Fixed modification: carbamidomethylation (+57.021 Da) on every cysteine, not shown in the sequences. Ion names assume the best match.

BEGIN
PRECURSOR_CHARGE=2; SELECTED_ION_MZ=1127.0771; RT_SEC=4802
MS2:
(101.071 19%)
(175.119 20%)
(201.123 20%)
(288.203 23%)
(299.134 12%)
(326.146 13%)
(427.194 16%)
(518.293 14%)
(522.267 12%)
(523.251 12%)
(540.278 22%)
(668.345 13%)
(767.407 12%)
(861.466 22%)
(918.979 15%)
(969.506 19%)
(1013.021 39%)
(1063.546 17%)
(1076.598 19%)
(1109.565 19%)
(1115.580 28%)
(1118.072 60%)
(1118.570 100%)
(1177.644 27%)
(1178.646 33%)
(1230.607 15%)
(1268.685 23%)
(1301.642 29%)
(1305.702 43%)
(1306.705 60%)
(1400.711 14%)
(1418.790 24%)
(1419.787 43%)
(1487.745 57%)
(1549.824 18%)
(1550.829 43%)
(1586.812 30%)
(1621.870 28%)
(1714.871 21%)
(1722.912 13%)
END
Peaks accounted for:
- y1+, 175.12
- a2+, 201.12
- y2+, 288.20
- y4+, 518.29
- y13-NH3++, 767.41
- y7+, 861.47
- y16++, 918.98
- y17++, 969.51
- y18++, 1013.02
- y9+, 1076.60
- parent-H2O++, 1118.07
- parent-NH3++, 1118.57
- y10+, 1177.64
- y10+ M+1, 1178.65
- y11+, 1306.71
- y12+, 1419.79
- y13+, 1550.83
- y14+, 1621.87
- y15+, 1722.91
What it could be:
1. EVSTNTAMIQ[Deamidated]TSKTEITELR (55%)
2. EVSTNTAMIQTSKTEITELR selected as M+1 (25%)
3. EVSTN[Deamidated]TAMIQTSKTEITELR (10%)
Protein: Keratin, type I cytoskeletal 13 (KRT13, P13646) | Position in protein: 306-325 | Observed mass: 2252.140 Da

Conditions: Species of origin: Homo sapiens. Sample details: material: saliva; clinical group: healthy; fraction: 2. Proteolytic enzyme: trypsin. Dissociation method: HCD.